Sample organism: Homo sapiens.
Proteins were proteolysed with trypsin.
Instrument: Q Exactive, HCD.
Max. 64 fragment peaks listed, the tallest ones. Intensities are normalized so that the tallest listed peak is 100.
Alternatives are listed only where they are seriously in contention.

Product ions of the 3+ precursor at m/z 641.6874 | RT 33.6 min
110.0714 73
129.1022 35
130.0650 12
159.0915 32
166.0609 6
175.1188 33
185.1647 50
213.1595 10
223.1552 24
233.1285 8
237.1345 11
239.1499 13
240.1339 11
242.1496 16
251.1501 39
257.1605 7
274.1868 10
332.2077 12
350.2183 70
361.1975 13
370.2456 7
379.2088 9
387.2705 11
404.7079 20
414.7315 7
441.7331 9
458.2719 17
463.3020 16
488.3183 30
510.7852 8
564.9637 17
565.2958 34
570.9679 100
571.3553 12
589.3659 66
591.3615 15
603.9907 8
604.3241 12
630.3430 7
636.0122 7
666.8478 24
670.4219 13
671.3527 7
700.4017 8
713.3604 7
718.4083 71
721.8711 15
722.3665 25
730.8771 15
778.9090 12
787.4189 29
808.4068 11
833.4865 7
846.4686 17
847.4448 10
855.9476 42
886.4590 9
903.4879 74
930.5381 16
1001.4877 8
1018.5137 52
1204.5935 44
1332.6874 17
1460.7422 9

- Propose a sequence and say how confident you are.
  LVHLQKWDGQETTLVR, probability 0.99

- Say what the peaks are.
  imm. H (110.0714); imm. W (159.0915); y1 (175.1188); a2 (185.1647); b2 (213.1595); int HL-CO (223.1552); int VH (237.1345); int LQ (242.1496); int HL (251.1501); y2-NH3 (257.1605); y2 (274.1868); b3-H2O (332.2077); b3 (350.2183); y3-NH3 (370.2456); int HLQ (379.2088); y3 (387.2705); y7-H2O^2+ (414.7315); b4 (463.3020); y4 (488.3183); b8^2+ (510.7852); y14^3+ (570.9679); y5-H2O (571.3553); y5 (589.3659); b5 (591.3615); y15^3+ (603.9907); y15^3+ isotope (604.3241); p-NH3^3+ (636.0122); y11^2+ (666.8478); y6-H2O (700.4017); y6 (718.4083); y12-H2O^2+ (721.8711); y12-NH3^2+ (722.3665); y12^2+ (730.8771); y13-NH3^2+ (778.9090); y13^2+ (787.4189); y7 (846.4686); y14^2+ (855.9476); y8-NH3 (886.4590); y8 (903.4879); y9-NH3 (1001.4877); y9 (1018.5137); y10 (1204.5935); y11 (1332.6874); y12 (1460.7422)
Probably mixed in: KM(+15.99)NLGVGAYRDDNGKPYVLPSVR, 4+, precursor 642.09. Ions: y4 (458.2719); y6 (670.4219); y7 (833.4865); y8 (930.5381)